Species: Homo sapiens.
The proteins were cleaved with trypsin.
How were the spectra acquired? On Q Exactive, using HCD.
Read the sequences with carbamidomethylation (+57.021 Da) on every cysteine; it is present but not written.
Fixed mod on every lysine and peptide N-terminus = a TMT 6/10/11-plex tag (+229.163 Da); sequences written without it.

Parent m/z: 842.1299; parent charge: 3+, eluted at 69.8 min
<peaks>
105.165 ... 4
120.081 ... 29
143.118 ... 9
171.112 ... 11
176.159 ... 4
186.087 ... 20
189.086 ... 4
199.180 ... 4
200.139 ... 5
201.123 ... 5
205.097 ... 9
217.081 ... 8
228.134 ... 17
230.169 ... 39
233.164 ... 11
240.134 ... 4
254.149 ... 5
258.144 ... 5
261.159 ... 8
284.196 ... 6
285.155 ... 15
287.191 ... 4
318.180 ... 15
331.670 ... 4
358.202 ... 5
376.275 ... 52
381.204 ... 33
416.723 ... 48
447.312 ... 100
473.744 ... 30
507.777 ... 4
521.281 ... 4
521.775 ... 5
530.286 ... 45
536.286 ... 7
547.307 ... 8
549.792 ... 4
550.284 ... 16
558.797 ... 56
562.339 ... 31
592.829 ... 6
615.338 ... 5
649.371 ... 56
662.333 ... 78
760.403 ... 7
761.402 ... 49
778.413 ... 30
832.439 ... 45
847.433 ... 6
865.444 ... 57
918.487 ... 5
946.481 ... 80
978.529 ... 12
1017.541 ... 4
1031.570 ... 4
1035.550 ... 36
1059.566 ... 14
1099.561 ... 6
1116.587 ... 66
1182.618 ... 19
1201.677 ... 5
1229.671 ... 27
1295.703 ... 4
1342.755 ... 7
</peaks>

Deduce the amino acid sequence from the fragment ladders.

Since the precursor at m/z 842.1299 has charge 3+, its neutral mass is 2523.368 Da.

y ladder (C-terminus first), start = water + proton (19.018):
y1 376.275: +357.257 = K(+229.16)
y2 447.312: +71.037 = A
y3 562.339: +115.027 = D
y4 649.371: +87.032 = S
y5 778.413: +129.042 = E
y6 865.444: +87.031 = S
y7 978.529: +113.085 = L/I
y8 1035.550: +57.021 = G
y9 1182.618: +147.068 = F
y10 1295.703: +113.085 = L/I
Step from the final y ion to the whole peptide (MH+): 1228.67 = an unread stretch

b ions read from the N-terminal end; the starting point is a proton (1.007):
b1 287.191: +286.184 = G with the terminal +229.16
b3 547.307: +260.116 = a gap that may be L/I + M(+15.99), or P + Y (this step gives no order)
b4 662.333: +115.026 = D
b5 761.402: +99.069 = V
b6 832.439: +71.037 = A
b7 946.481: +114.042 = N
b8 1059.566: +113.085 = L/I
b9 1116.587: +57.021 = G
b10 1229.671: +113.084 = L/I
b11 1342.755: +113.084 = L/I

Combined: G[260.116 Da]DVANLGLLFGLSESDAK. These steps give only the mass of each gap. Mass does not tell L from I, so L stands for either.

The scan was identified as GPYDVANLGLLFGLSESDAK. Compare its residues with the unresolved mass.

260.116 Da is PY, whose residues add up to 260.116.
Peptide mass: 2523.363 Da (calculated).

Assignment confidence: very high
Peak annotations: Imm-F (120.081) | int. VA-CO (143.118) | int. VA (171.112) | int. AN (186.087) | int. SE-CO (189.086) | int. NL-CO (200.139) | int. LS (201.123) | int. FG (205.097) | int. SE (217.081) | int. NL (228.134) | intact tag (230.169) | int. LF-CO (233.164) | int. GLS-H2O (240.134) | int. GLS (258.144) | int. LF (261.159) | int. LGL (284.196) | int. VAN (285.155) | b1+ (287.191) | int. LFG (318.180) | y1+ (376.275) | y2+ (447.312) | b3+ (547.307) | y3+ (562.339) | y4+ (649.371) | b4+ (662.333) | y5-H2O+ (760.403) | b5+ (761.402) | y5+ (778.413) | b6+ (832.439) | y6-H2O+ (847.433) | y6+ (865.444) | a7+ (918.487) | b7+ (946.481) | y7+ (978.529) | y8-H2O+ (1017.541) | a8+ (1031.570) | y8+ (1035.550) | b8+ (1059.566) | b9-NH3+ (1099.561) | b9+ (1116.587) | y9+ (1182.618) | a10+ (1201.677) | b10+ (1229.671) | y10+ (1295.703) | b11+ (1342.755)